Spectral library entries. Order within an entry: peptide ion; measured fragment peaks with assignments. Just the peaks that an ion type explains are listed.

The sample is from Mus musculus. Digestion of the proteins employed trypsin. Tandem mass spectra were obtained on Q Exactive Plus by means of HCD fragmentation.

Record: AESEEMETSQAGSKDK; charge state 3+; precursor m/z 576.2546
1. (129.103 | 29) y1-18
2. (130.086 | 11) y1-17
3. (147.113 | 15) y1
4. (171.077 | 8) TS-18 internal
5. (173.093 | 100) a2
6. (189.087 | 21) TS internal
7. (199.073 | 10) ES-18 internal
8. (201.087 | 55) b2
9. (217.082 | 25) ES internal
10. (261.091 | 7) EM internal
11. (262.140 | 8) y2
12. (288.116 | 6) b3
13. (328.115 | 6) ESE-18 internal
14. (346.125 | 36) ESE internal
15. (372.122 | 6) EEM-18 internal
16. (390.134 | 7) EEM internal
17. (390.234 | 5) y3
18. (410.712 | 5) y8^2
19. (461.235 | 8) y9^2
20. (477.169 | 6) SEEM internal
21. (477.266 | 5) y4
22. (516.754 | 5) y10-18^2
23. (525.764 | 5) y10^2
24. (534.289 | 22) y5
25. (591.279 | 14) y11^2
26. (605.328 | 21) y6
27. (646.795 | 13) y12-18^2
28. (655.798 | 15) y12^2
29. (716.365 | 7) y7-17
30. (720.321 | 6) y13^2
31. (754.831 | 6) y14-18^2
32. (763.838 | 40) y14^2
33. (820.414 | 14) y8
34. (921.458 | 30) y9
35. (1050.510 | 16) y10
36. (1310.592 | 6) y12
Match confidence: 99%

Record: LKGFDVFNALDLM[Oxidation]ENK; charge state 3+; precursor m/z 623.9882
1. (129.103 | 73) y1-18
2. (130.086 | 11) y1-17
3. (147.113 | 19) y1
4. (158.093 | 12) NA-28 internal
5. (186.088 | 10) NA internal
6. (201.124 | 13) LD-28 internal
7. (229.119 | 13) LD internal
8. (242.187 | 10) b2
9. (244.131 | 7) y2-17
10. (261.127 | 8) LM[Oxidation] internal
11. (261.157 | 26) y2
12. (262.119 | 21) FN internal
13. (277.087 | 10) M[Oxidation]E internal
14. (320.125 | 15) GFD internal
15. (333.157 | 11) FNA internal
16. (361.190 | 9) VFN internal
17. (372.189 | 14) y3-18
18. (376.157 | 10) DLM[Oxidation] internal
19. (390.200 | 13) y3
20. (419.193 | 14) GFDV internal
21. (461.248 | 9) b8^2
22. (473.236 | 15) y4-64
23. (537.235 | 29) y4
24. (561.305 | 13) b5
25. (586.322 | 14) y5-64
26. (650.319 | 34) y5
27. (660.375 | 45) b6
28. (701.347 | 40) y6-64
29. (765.346 | 100) y6
30. (807.439 | 22) b7
31. (814.432 | 17) y7-64
32. (878.428 | 35) y7
33. (885.466 | 8) y8-64
34. (921.486 | 25) b8
35. (949.470 | 18) y8
36. (992.522 | 29) b9
37. (1063.516 | 12) y9
Match confidence: 99%

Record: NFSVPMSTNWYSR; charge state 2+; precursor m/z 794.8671
1. (120.081 | 14) imm F
2. (136.076 | 4) imm Y
3. (175.119 | 6) y1
4. (201.106 | 3) PM-28 internal
5. (229.100 | 2) PM internal
6. (234.124 | 31) a2
7. (245.092 | 5) b2-17
8. (262.119 | 37) b2
9. (331.141 | 71) b3-18
10. (349.152 | 9) b3
11. (430.209 | 10) b4-18
12. (571.261 | 8) y9^2
13. (725.339 | 2) y5
14. (826.387 | 2) y6
15. (913.418 | 7) y7
16. (1044.459 | 3) y8
17. (1123.501 | 3) y9-18
18. (1124.493 | 3) y9-17
19. (1141.512 | 100) y9
20. (1240.580 | 7) y10
21. (1327.610 | 12) y11
Match confidence: 99%